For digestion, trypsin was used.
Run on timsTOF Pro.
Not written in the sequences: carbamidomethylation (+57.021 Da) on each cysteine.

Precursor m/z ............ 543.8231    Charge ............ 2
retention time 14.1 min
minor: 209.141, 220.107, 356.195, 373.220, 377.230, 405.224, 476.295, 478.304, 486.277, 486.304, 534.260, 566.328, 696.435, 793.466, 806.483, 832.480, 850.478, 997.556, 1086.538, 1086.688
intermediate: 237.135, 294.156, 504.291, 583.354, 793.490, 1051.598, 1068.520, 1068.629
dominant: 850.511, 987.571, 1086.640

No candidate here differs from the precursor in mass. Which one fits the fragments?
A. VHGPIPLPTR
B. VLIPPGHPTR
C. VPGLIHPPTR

Choice A (VHGPIPLPTR). Matching the b and y ions to the spectrum gives 10 for A, 2 for B and 2 for C.

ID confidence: 0.99
Explained peaks: [(209.141, "a2+"), (237.135, "b2+"), (294.156, "b3+"), (356.195, "y3-NH3+"), (373.220, "y3+"), (405.224, "int HGPI"), (476.295, "a5+"), (486.277, "b5-H2O+"), (486.304, "y4+"), (504.291, "b5+"), (566.328, "y5-NH3+"), (583.354, "y5+"), (696.435, "y6+"), (793.466, "b8-H2O+"), (793.490, "y7+"), (850.511, "y8+"), (987.571, "y9+"), (1086.640, "p+")]